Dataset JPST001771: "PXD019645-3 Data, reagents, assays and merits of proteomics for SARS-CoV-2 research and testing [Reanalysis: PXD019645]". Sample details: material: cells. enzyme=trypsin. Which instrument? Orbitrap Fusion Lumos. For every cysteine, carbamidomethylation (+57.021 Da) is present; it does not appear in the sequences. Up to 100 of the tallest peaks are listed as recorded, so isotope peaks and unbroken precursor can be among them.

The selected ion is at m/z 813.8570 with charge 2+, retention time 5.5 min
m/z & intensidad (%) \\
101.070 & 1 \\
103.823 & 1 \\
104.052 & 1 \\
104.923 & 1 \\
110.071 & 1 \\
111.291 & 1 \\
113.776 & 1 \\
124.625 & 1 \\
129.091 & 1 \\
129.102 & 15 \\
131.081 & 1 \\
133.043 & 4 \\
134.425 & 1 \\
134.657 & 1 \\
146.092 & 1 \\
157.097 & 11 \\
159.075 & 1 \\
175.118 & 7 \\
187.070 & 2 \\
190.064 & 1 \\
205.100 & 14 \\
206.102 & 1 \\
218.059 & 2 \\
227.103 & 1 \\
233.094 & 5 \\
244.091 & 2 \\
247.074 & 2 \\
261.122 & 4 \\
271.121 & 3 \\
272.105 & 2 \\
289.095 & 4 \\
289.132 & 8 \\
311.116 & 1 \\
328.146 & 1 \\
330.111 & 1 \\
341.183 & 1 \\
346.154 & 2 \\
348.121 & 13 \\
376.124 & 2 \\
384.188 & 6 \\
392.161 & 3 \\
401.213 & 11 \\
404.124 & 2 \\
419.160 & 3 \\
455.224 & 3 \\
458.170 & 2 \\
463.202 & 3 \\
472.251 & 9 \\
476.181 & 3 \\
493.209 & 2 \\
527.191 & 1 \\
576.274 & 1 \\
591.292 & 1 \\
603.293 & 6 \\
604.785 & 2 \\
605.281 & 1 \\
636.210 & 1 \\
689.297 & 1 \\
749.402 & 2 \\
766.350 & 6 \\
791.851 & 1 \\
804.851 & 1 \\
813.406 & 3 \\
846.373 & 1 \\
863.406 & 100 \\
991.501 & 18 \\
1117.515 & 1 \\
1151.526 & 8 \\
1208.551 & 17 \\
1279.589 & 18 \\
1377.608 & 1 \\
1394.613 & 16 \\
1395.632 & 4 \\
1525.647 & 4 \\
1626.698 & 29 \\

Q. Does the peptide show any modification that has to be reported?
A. No, none to report.

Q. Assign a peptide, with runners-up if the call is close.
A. TMDAGCKPYMAPER (0.99)

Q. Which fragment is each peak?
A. 175.118 = y1; 401.213 = y3; 472.251 = y4; 603.293 = y5; 766.350 = y6; 863.406 = y7; 991.501 = y8; 1151.526 = y9; 576.274 = y9²⁺; 1208.551 = y10; 604.785 = y10²⁺; 1279.589 = y11; 1394.613 = y12; 1525.647 = y13; 233.094 = b2; 348.121 = b3; 419.160 = b4; 476.181 = b5; 636.210 = b6; 384.188 = y3-NH3; 455.224 = y4-NH3; 846.373 = y7-NH3; 689.297 = y12-NH3²⁺; 330.111 = b3-H2O; 458.170 = b5-H2O; 205.100 = a2; 804.851 = precursor-H2O²⁺; 1626.698 = precursor; 159.075 = int DA-CO; 187.070 = int DA; 190.064 = int GC-CO; 218.059 = int GC; 227.103 = int PE; 244.091 = int DAG; 247.074 = int MD; 261.122 = int PY; 289.095 = int AGC; 289.132 = int CK; 346.154 = int GCK; 392.161 = int PYM; 404.124 = int DAGC; 463.202 = int PYMA; 104.052 = imm. M; 133.043 = imm. C(cam); 206.102 = a2 iso1

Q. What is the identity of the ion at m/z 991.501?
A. The peak at m/z 991.501 is y8: the last 8 residues (KPYMAPER), charge 1+.

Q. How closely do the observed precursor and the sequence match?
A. Referenced to the computed m/z of 813.8573, the error is -0.4 ppm.